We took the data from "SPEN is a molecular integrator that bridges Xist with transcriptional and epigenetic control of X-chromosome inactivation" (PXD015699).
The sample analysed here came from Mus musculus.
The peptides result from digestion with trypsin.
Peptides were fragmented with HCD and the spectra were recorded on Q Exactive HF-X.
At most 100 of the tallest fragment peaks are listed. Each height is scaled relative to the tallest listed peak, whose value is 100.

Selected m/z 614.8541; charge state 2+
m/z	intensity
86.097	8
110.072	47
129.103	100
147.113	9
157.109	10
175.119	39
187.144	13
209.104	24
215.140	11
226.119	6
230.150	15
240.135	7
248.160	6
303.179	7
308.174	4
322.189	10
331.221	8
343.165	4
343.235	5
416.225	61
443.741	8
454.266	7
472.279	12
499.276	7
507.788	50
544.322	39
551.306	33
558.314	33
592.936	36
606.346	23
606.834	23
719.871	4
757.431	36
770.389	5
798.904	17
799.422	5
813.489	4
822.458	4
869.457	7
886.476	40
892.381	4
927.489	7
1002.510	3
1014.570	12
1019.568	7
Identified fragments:
  175.119 y1 +R
  416.225 y4 +PSG
  544.322 y5 +K
  757.431 y7 +NV
  886.476 y8 +E
  443.741 y8 2+
  1014.570 y9 +K
  507.788 y9 2+
  558.314 y10 2+ +T
  215.140 b2 +LT
  343.235 b3 +K
  472.279 b4 +E
  813.489 b7 +NVK
  157.109 y1-H2O
  869.457 y8-NH3
  499.276 y9-NH3 2+
  454.266 b4-H2O
  187.144 a2
  606.346 parent-NH3 2+
  230.150 internal TK
  343.165 internal ENV
  86.097 Imm-L/I
Proposed peptide: LTKENVKPSGR
Confidence: 99%
Modified residues: none | Formula: C52H93N17O17 | Theoretical neutral mass: 1227.6935 Da | Precursor mass error: +0.1 ppm | Bonds covered: 7 of 10 | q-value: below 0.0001 | Order taken from the database: N5-V6, P8-G10